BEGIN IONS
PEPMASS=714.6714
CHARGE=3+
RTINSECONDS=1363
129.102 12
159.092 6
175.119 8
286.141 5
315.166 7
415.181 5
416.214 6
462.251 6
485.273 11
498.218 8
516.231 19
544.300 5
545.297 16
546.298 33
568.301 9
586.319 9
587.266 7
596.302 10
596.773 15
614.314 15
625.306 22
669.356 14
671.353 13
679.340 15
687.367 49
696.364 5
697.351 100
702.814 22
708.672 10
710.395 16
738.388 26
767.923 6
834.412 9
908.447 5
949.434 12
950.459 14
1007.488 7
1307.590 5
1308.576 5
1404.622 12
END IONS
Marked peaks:
* 175.119 = y(1) +R
* 462.251 = y(3) +C[Propionamide]I
* 834.412 = y(6) +DEK
* 949.434 = y(7) +D
* 596.773 = y(9) 2+ +GW
* 1404.622 = y(11) +PD
* 702.814 = y(11) 2+
* 625.306 = b(5)
* 738.388 = b(6) +I
* 950.459 = b(8) +PD
* 1007.488 = b(9) +G
* 710.395 = a(6)
* 708.672 = precursor-H2O 3+
* 159.092 = imm(W)
Best match: ERQPNIPDGWDDEKC[Propionamide]IR
Probability: 0.75
Observed mass: 2140.992 Da

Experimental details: Origin (species): Akkermansia muciniphila ATCC BAA-835. Experimental condition: strain: MucT (ATCC BAA-835); material: cells; medium: basal medium; treatment: vehicle control; time: 12 h. Peptides were produced with trypsin as the protease. The fragmentation method was HCD, and the measurements were made on Orbitrap Exploris 480.